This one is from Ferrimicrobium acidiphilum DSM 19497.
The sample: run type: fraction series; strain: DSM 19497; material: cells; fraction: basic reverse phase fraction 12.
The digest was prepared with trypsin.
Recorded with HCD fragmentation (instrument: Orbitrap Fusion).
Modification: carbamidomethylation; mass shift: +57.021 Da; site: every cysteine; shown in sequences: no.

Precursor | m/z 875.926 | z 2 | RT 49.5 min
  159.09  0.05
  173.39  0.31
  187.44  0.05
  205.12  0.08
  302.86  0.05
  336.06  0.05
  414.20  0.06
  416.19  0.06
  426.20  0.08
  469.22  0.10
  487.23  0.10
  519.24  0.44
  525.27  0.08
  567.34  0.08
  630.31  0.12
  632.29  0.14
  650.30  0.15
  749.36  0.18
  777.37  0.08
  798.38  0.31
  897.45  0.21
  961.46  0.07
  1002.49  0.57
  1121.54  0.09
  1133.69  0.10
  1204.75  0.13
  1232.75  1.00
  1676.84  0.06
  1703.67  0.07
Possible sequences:
  SAWAAYVPGAFPDNVVS: highly likely, 90%
Formula: C82H115N19O24
Theoretical neutral mass: 1749.8362 Da
Explained intensity: 38%
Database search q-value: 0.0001
Protein: Periplasmic oligopeptide-binding protein (oppA, A0A0D8FXN5)
Termini: one end was not made by the enzyme
Annotated peaks:
y2 205.12
y6 630.31
y7 777.37
y10 1002.49
b4 416.19
b5 487.23
b6 650.30
b7 749.36
b11 1121.54
b5-H2O 469.22
b6-H2O 632.29
internal PDNV 426.20
internal PDNVV 525.27
imm W 159.09